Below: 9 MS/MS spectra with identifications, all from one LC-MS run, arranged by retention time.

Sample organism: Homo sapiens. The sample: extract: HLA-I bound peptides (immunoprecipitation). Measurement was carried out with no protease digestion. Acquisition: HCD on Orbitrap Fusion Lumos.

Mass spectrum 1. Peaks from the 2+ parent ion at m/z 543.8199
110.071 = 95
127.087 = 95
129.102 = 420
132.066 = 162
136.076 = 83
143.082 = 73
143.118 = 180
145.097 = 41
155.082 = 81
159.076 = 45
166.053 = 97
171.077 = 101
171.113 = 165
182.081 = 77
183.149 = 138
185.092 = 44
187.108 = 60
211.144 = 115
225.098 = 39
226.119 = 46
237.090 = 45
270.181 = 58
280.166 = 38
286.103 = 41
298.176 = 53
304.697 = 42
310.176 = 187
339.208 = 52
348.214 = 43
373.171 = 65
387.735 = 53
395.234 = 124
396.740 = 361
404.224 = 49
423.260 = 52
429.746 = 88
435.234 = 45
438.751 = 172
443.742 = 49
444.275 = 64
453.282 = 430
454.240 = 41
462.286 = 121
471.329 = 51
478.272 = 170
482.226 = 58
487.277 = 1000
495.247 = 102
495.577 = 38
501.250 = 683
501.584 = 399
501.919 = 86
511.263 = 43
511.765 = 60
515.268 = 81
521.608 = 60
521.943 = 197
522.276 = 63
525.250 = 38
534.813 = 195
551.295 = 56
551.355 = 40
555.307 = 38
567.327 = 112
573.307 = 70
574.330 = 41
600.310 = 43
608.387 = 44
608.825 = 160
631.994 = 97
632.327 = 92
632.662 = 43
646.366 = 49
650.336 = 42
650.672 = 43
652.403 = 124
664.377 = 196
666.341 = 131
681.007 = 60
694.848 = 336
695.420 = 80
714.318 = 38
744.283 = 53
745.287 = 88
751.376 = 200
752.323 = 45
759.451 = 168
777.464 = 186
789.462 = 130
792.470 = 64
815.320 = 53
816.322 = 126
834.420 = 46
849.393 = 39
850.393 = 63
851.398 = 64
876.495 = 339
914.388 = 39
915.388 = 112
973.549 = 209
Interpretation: LPSHTKIKY
Confidence in the match: very strong, 99%
Mass error: +1.8 ppm
Share of listed intensity explained: 41%
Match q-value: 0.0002
Taxon: Homo sapiens
Precursor neutral mass: 1085.625 Da
Peak annotations:
- 487.277: y(8)^2+
- 453.282: b(8)^2+
- 876.495: y(7)
- 973.549: y(8)
- 664.377: b(6)
- 534.813: p-H2O^2+
- 310.176: y(2)
- 777.464: b(7)
- 438.751: y(7)^2+
- 478.272: y(8)-H2O^2+
- 759.451: b(7)-H2O
- 183.149: a(2)
- 789.462: y(6)
- 652.403: y(5)
- 395.234: y(6)^2+
- 211.144: b(2)
- 110.071: imm H
- 429.746: y(7)-H2O^2+
- 136.076: imm Y
- 182.081: y(1)
- 444.275: b(8)-H2O^2+
- 270.181: a(3)
- 551.295: int PSHTK
- 298.176: b(3)
- 423.260: y(3)
- 471.329: int TKIK
- 646.366: b(6)-H2O
- 435.234: b(4)
- 454.240: int SHTK
- 551.355: y(4)
- 280.166: b(3)-H2O

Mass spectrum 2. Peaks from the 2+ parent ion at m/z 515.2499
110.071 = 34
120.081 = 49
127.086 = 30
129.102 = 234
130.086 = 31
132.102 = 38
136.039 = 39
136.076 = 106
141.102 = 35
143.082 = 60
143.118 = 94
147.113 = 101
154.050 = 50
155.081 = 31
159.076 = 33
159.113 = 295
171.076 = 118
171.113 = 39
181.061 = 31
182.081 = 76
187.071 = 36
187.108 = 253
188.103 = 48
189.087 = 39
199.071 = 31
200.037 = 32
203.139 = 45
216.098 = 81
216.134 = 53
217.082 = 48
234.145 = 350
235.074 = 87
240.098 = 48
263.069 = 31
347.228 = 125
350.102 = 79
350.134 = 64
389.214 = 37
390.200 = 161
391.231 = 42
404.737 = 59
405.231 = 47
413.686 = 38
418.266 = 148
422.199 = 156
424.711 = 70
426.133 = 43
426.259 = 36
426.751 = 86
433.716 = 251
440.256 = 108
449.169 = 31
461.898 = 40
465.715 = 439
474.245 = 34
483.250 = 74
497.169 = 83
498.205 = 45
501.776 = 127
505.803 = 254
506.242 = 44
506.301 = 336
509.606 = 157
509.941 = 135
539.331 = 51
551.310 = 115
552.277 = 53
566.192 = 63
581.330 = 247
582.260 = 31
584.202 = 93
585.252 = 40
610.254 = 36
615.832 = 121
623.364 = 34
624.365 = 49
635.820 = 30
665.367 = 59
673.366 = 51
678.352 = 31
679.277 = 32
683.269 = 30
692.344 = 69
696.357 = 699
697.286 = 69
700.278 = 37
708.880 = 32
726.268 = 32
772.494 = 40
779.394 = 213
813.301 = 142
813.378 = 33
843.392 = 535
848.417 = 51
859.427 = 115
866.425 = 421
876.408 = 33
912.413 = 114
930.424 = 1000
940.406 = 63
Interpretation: VSM(ox)DYAISK
Confidence in the match: very strong, 99%
Mass error: +0.4 ppm
Share of listed intensity explained: 60%
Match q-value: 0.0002
Taxon: Homo sapiens
Precursor neutral mass: 1028.485 Da
Peak annotations:
- 930.424: y(8)
- 696.357: y(6)
- 843.392: y(7)
- 465.715: y(8)^2+
- 866.425: y(8)-CH4SO
- 234.145: y(2)
- 159.113: a(2)
- 187.108: b(2)
- 433.716: y(8)-CH4SO^2+
- 581.330: y(5)
- 129.102: y(1)-H2O
- 779.394: y(7)-CH4SO
- 390.200: y(7)-CH4SO^2+
- 422.199: y(7)^2+
- 418.266: y(4)
- 347.228: y(3)
- 912.413: y(8)-H2O
- 136.076: imm Y
- 147.113: y(1)
- 235.074: int SM(ox)
- 497.169: int M(ox)DYA
- 350.102: int SM(ox)D
- 483.250: p-CH4SO^2+
- 350.134: int DYA
- 216.134: y(2)-H2O
- 506.242: p-H2O^2+
- 426.133: int M(ox)DY
- 413.686: y(7)-NH3^2+
- 678.352: y(6)-H2O
- 263.069: int M(ox)D
- 130.086: y(1)-NH3
- 449.169: b(4)
- 683.269: b(6)

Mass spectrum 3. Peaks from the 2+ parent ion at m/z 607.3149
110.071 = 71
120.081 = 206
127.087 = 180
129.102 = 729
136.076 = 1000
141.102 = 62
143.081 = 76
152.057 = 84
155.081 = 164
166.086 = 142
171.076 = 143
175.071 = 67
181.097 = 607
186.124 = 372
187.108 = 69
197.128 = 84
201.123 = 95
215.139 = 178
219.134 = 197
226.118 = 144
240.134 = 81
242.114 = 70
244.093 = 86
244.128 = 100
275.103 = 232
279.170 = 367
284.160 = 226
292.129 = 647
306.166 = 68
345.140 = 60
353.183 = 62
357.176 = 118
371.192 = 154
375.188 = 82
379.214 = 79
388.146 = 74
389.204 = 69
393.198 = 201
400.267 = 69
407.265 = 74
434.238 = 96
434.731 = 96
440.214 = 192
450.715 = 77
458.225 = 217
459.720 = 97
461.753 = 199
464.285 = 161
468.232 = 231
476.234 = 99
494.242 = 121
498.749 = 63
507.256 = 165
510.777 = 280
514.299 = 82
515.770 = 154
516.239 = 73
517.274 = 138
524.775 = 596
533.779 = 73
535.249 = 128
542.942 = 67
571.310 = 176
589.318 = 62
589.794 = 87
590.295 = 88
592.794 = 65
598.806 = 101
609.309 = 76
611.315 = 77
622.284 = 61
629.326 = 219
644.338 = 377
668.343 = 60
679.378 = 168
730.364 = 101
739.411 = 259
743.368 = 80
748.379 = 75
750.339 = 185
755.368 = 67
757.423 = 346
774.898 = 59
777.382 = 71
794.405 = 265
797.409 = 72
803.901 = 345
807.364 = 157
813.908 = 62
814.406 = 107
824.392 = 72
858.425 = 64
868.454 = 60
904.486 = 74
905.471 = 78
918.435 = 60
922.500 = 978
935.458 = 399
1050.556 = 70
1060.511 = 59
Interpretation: YQKDSQGKLF
Confidence in the match: very strong, 99%
Mass error: +1.1 ppm
Share of listed intensity explained: 46%
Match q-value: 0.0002
Taxon: Homo sapiens
Precursor neutral mass: 1212.615 Da
Peak annotations:
- 136.076: imm Y
- 922.500: y(8)
- 292.129: b(2)
- 524.775: b(9)^2+
- 935.458: b(8)
- 186.124: int GK
- 279.170: y(2)
- 794.405: y(7)
- 275.103: b(2)-NH3
- 468.232: b(8)^2+
- 120.081: imm F
- 461.753: y(8)^2+
- 750.339: b(6)
- 679.378: y(6)
- 507.256: a(4)
- 464.285: y(4)
- 807.364: b(7)
- 515.770: b(9)-H2O^2+
- 166.086: y(1)
- 517.274: y(9)-NH3^2+
- 535.249: b(4)
- 598.806: p-NH3^2+
- 244.128: int KD
- 459.720: b(8)-NH3^2+
- 905.471: y(8)-NH3
- 407.265: y(3)
- 388.146: int DSQG
- 904.486: y(8)-H2O
- 777.382: y(7)-NH3
- 1050.556: y(9)
- 622.284: b(5)
- 918.435: b(8)-NH3

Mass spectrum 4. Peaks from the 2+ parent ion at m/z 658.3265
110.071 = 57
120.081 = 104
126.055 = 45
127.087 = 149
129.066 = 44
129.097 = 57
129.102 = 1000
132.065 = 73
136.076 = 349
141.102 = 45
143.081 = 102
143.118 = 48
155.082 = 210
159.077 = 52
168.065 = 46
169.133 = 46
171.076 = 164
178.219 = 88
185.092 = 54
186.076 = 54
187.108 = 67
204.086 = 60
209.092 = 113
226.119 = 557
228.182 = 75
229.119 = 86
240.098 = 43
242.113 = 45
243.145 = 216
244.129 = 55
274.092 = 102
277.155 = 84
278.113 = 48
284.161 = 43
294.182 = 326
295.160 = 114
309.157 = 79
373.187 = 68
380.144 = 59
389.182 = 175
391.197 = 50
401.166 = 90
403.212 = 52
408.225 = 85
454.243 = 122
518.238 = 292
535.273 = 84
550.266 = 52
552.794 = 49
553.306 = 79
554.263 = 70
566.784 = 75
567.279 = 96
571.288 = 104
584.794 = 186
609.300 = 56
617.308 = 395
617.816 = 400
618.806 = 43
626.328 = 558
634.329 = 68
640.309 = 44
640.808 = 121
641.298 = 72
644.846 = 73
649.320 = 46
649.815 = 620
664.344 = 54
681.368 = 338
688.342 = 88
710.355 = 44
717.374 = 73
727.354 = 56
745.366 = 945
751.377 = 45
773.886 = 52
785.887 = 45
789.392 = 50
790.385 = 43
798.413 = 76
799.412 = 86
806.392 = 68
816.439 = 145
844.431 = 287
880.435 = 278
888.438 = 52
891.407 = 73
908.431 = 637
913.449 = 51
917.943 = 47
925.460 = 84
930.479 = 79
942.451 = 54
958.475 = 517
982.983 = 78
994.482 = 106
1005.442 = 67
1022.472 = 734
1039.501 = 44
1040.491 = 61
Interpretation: RVM(ox)DVQYNKF
Confidence in the match: very strong, 99%
Mass error: -0.5 ppm
Share of listed intensity explained: 54%
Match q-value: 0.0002
Taxon: Homo sapiens
Precursor neutral mass: 1314.638 Da
Peak annotations:
- 745.366: b(6)
- 1022.472: b(8)
- 908.431: b(7)
- 649.815: p-NH3^2+
- 626.328: p-CH4SO^2+
- 958.475: b(8)-CH4SO
- 617.308: b(5)
- 136.076: imm Y
- 681.368: b(6)-CH4SO
- 294.182: y(2)
- 518.238: b(4)
- 844.431: b(7)-CH4SO
- 880.435: a(7)
- 454.243: b(4)-CH4SO
- 994.482: a(8)
- 120.081: imm F
- 571.288: y(4)
- 567.279: b(9)-NH3^2+
- 408.225: y(3)
- 277.155: y(2)-NH3
- 309.157: b(5)^2+
- 553.306: b(5)-CH4SO
- 798.413: y(6)
- 566.784: b(9)-H2O^2+
- 228.182: a(2)
- 717.374: a(6)
- 891.407: b(7)-NH3
- 554.263: y(4)-NH3
- 373.187: b(6)^2+
- 1005.442: b(8)-NH3
- 727.354: b(6)-H2O
- 403.212: b(3)
- 913.449: y(7)
- 391.197: y(3)-NH3
- 649.320: p-H2O^2+

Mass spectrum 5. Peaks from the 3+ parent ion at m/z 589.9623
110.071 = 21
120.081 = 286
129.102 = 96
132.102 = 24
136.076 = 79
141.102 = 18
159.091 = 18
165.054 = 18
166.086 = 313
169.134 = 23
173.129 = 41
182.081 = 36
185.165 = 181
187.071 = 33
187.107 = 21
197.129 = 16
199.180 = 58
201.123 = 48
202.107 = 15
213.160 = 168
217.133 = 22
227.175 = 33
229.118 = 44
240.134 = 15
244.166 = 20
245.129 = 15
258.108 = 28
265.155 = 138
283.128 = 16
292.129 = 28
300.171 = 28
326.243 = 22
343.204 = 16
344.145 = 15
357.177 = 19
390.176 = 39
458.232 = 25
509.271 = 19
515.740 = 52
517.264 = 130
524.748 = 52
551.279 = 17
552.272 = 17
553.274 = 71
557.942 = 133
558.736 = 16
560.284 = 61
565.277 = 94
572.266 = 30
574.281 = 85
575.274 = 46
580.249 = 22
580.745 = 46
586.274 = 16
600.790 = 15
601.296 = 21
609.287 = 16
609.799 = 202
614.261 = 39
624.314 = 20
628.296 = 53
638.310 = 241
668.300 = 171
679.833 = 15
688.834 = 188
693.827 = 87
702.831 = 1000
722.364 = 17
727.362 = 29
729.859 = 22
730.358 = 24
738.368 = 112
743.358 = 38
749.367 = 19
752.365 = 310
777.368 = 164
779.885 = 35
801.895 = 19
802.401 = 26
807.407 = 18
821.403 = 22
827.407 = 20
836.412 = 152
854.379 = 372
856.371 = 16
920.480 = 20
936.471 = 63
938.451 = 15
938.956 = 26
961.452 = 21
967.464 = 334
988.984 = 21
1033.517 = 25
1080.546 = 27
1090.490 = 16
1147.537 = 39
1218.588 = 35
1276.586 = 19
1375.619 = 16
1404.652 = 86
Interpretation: KGYSFGHPSSVAGEVVF
Confidence in the match: very strong, 99%
Mass error: +1.3 ppm
Share of listed intensity explained: 50%
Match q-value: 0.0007
Taxon: Homo sapiens
Precursor neutral mass: 1766.865 Da
Peak annotations:
- 702.831: b(14)^2+
- 166.086: y(1)
- 752.365: b(15)^2+
- 120.081: imm F
- 638.310: b(13)^2+
- 609.799: b(12)^2+
- 777.368: b(7)
- 265.155: y(2)
- 565.277: b(5)-H2O
- 693.827: b(14)-H2O^2+
- 1404.652: b(14)
- 574.281: b(11)^2+
- 136.076: imm Y
- 524.748: b(10)^2+
- 515.740: b(10)-H2O^2+
- 201.123: int EV-CO
- 229.118: int EV
- 743.358: b(15)-H2O^2+
- 1218.588: b(12)
- 187.071: int GE
- 292.129: int SFG
- 258.108: int AGE
- 802.401: b(16)^2+ iso1
- 601.296: b(12)-H2O^2+ iso1
- 110.071: imm H
- 961.452: b(9)
- 187.107: int SV
- 749.367: a(7)
- 357.177: int VAGE
- 801.895: b(16)^2+
- 600.790: b(12)-H2O^2+

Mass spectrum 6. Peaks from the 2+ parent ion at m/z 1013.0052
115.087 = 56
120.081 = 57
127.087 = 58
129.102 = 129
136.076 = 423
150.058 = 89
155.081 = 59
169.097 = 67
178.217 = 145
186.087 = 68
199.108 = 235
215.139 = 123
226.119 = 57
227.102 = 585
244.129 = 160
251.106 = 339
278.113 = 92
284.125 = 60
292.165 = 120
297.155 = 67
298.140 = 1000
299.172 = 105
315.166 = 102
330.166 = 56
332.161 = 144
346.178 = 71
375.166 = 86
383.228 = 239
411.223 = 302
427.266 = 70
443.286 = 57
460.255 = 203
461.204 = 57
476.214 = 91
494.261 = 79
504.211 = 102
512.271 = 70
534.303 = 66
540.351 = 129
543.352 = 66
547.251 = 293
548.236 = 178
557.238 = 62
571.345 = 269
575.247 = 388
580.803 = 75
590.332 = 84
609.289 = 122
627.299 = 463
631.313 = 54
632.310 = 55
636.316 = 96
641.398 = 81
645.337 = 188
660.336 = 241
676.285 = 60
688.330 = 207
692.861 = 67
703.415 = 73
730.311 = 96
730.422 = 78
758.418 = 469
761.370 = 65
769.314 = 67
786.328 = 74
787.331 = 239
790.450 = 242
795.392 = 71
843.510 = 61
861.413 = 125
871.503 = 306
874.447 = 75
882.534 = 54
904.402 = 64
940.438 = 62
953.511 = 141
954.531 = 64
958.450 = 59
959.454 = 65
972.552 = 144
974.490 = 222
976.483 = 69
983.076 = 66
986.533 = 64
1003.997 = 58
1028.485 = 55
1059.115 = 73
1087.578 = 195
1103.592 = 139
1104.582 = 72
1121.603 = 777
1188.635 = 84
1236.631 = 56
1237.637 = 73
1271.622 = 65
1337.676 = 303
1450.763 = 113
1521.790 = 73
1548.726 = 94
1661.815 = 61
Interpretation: GGYPEAITDPAYKGQILTM
Confidence in the match: very strong, 99%
Mass error: +1.7 ppm
Share of listed intensity explained: 52%
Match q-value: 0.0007
Taxon: Homo sapiens
Precursor neutral mass: 2023.996 Da
Peak annotations:
- 298.140: int PEA
- 1121.603: y(10)
- 627.299: int PEAITD
- 136.076: imm Y
- 575.247: b(6)
- 251.106: y(2)
- 1337.676: y(12)
- 411.223: int PEAI
- 547.251: a(6)
- 790.450: y(7)
- 660.336: y(12)-H2O^2+
- 688.330: b(7)
- 460.255: int PAYK
- 645.337: int PAYKGQ
- 332.161: int PAY
- 953.511: y(8)
- 1103.592: y(10)-H2O
- 1450.763: y(13)
- 299.172: int GQI
- 504.211: b(5)
- 1548.726: b(15)
- 278.113: b(3)
- 476.214: a(5)
- 150.058: y(1)
- 375.166: b(4)
- 874.447: y(16)^2+
- 1521.790: y(14)
- 1237.637: y(11) iso1
- 1104.582: y(10)-NH3
- 346.178: y(3)-H2O
- 512.271: int PEAIT
- 427.266: int KGQI
- 904.402: b(9)
- 557.238: b(6)-H2O
- 1661.815: b(16)
- 284.125: int DPA
- 1003.997: p-H2O^2+
- 461.204: int YPEA
- 330.166: int ITD
- 1236.631: y(11)

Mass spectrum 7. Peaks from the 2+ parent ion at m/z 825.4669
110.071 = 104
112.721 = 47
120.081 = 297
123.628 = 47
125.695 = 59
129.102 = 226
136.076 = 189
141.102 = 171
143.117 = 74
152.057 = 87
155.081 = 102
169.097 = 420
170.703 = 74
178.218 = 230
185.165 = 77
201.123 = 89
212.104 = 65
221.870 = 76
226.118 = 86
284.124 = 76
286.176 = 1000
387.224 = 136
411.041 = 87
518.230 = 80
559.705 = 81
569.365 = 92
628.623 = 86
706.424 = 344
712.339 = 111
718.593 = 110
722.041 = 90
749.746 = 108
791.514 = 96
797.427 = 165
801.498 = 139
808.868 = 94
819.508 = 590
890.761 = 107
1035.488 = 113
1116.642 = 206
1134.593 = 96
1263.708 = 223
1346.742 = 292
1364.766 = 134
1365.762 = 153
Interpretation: LVTLAAHLPAEFTPAV
Confidence in the match: strong, 90%
Mass error: +0.2 ppm
Share of listed intensity explained: 64%
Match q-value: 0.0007
Taxon: Homo sapiens
Precursor neutral mass: 1648.919 Da
Peak annotations:
- 286.176: y(3)
- 819.508: b(8)
- 169.097: int PA
- 706.424: b(7)
- 120.081: imm F
- 1346.742: b(13)-H2O
- 1263.708: b(12)
- 1116.642: b(11)
- 141.102: int PA-CO
- 1365.762: b(13) iso1
- 801.498: b(8)-H2O
- 387.224: y(4)
- 1364.766: b(13)
- 110.071: imm H
- 1134.593: y(11)-H2O
- 791.514: a(8)
- 569.365: b(6)
- 201.123: int VT
- 185.165: a(2)

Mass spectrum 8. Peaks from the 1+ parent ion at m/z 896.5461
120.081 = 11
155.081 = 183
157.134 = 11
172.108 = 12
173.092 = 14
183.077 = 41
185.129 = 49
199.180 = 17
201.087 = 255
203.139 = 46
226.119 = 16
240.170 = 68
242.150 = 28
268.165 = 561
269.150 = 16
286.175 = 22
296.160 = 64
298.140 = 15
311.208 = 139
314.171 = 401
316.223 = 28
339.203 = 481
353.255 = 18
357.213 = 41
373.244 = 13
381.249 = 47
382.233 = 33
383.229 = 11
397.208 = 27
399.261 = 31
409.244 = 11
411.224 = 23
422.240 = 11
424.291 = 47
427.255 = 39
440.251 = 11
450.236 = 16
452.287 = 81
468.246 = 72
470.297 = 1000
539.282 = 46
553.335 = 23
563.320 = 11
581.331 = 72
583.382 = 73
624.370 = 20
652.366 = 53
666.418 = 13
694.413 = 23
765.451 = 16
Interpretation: EAIIPGLAL
Confidence in the match: very strong, 99%
Mass error: +1.1 ppm
Share of listed intensity explained: 79%
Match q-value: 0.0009
Taxon: Homo sapiens
Precursor neutral mass: 895.539 Da
Peak annotations:
- 470.297: y(5)
- 268.165: int IPG
- 339.203: int PGLA
- 314.171: b(3)
- 201.087: b(2)
- 155.081: int PG
- 583.382: y(6)
- 581.331: b(6)
- 185.129: y(2)-H2O
- 381.249: int IIPG
- 203.139: y(2)
- 427.255: b(4)
- 399.261: a(4)
- 242.150: int GLA
- 316.223: y(3)
- 694.413: b(7)
- 553.335: a(6)
- 286.175: a(3)
- 765.451: b(8)
- 173.092: a(2)
- 666.418: a(7)
- 373.244: y(4)
- 409.244: b(4)-H2O
- 563.320: b(6)-H2O

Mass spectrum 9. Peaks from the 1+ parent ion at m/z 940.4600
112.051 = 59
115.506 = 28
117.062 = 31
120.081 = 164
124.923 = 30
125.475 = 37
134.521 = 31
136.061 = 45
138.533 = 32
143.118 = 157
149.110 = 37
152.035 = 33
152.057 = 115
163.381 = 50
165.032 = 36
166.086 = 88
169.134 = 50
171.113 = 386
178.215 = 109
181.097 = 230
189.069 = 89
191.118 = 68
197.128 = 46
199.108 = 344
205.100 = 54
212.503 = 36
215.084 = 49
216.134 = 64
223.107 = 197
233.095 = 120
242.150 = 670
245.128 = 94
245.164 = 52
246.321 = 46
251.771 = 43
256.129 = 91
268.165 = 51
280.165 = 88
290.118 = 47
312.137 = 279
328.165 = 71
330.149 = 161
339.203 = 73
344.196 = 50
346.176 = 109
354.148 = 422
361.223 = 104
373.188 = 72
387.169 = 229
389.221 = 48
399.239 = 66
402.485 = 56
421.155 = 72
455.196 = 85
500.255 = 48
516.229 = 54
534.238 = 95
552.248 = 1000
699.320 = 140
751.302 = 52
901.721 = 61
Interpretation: GIAFPTMGF
Confidence in the match: very strong, 99%
Mass error: +0.3 ppm
Share of listed intensity explained: 74%
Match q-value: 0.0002
Taxon: Homo sapiens
Precursor neutral mass: 939.453 Da
Peak annotations:
- 552.248: y(5)
- 242.150: b(3)
- 354.148: y(3)
- 171.113: b(2)
- 199.108: int PT
- 312.137: int PTM-H2O
- 181.097: int PT-H2O
- 387.169: int PTMG
- 223.107: y(2)
- 120.081: imm F
- 330.149: int PTM
- 143.118: a(2)
- 699.320: y(6)
- 233.095: int TM
- 346.176: int FPT
- 361.223: a(4)
- 534.238: y(5)-H2O
- 245.128: int FP
- 189.069: int MG
- 166.086: y(1)
- 455.196: y(4)
- 328.165: int FPT-H2O
- 205.100: int TM-CO
- 215.084: int TM-H2O
- 389.221: b(4)
- 290.118: int TMG